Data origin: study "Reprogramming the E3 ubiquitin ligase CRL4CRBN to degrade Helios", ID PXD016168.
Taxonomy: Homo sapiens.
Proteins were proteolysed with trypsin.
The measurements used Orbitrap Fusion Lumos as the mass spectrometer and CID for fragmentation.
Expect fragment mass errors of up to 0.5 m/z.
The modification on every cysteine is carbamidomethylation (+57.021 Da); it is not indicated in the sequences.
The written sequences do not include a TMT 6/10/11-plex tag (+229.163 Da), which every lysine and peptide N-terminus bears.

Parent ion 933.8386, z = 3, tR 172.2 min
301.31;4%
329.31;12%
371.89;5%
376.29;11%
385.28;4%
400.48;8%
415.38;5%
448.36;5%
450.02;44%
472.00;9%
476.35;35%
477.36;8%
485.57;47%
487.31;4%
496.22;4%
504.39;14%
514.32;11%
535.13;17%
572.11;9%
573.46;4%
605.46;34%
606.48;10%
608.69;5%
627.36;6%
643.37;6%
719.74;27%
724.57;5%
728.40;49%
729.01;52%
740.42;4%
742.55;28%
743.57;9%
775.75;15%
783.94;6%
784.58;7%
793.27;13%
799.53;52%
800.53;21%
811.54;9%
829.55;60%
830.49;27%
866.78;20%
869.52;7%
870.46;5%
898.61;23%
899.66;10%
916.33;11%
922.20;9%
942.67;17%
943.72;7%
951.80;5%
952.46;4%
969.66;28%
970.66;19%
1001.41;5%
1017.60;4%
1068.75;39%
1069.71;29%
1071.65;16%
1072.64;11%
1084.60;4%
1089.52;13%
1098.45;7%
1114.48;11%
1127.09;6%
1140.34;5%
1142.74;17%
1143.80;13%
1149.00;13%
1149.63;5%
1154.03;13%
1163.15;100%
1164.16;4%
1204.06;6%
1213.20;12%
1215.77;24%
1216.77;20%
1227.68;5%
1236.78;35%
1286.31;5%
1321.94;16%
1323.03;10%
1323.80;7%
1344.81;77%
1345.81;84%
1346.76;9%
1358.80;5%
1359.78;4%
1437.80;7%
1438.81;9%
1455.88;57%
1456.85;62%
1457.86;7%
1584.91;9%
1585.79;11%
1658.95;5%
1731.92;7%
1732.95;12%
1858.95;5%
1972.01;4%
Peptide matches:
1. VFPPEVAVFEPSEAEISHTQK [99%]
Modified residues: only the fixed ones
Chemical formula: C123[13C]8H201N27[15N]2O38
Monoisotopic mass: 2798.4896 Da
Precursor error: +1.5 ppm
Intensity explained: 67%
Bonds covered: 18 of 20
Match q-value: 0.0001
Precursor neutral mass: 2798.494 Da
Residues whose order the peaks leave open: P4-E5, S12-E13
Assigned peaks: a1+ at 301.31 | b1+ at 329.31 | y4++ at 371.89 | y1+ at 376.29 | y5++ at 415.38 | a2+ at 448.36 | b6++ at 450.02 | y6++ at 472.00 | b2+ at 476.35 | b2+ isotope at 477.36 | b7++ at 485.57 | y2-NH3+ at 487.31 | y2+ at 504.39 | b8++ at 535.13 | y8++ or y13-H2O+++ at 572.11 | b3+ at 573.46 | y3+ at 605.46 | y3+ isotope at 606.48 | y4-H2O+ at 724.57 | y11++ at 728.40 | y4+ at 742.55 | y4+ isotope at 743.57 | y19+++ at 775.75 | y12-H2O++ at 783.94 | y12++ at 793.27 | b5+ at 799.53 | b5+ isotope at 800.53 | y5-H2O+ at 811.54 | y5+ at 829.55 | y5+ isotope at 830.49 | y13++ at 866.78 | b6+ at 898.61 | b6+ isotope at 899.66 | y14++ at 916.33 | y6+ at 942.67 | y6+ isotope at 943.72 | b7+ at 969.66 | b7+ isotope at 970.66 | b8+ at 1068.75 | b8+ isotope at 1069.71 | y7+ at 1071.65 | y7+ isotope at 1072.64 | y18++ at 1114.48 | y8+ at 1142.74 | y8+ isotope at 1143.80 | b19++ at 1149.00 | b9+ at 1215.77 | b9+ isotope at 1216.77 | b10+ at 1344.81 | y10+ at 1358.80 | y10+ isotope at 1359.78 | y11-H2O+ at 1437.80 | y11-NH3+ at 1438.81 | y11+ at 1455.88 | y11+ isotope at 1456.85 | y12+ at 1584.91 | y12+ isotope at 1585.79 | y13+ at 1731.92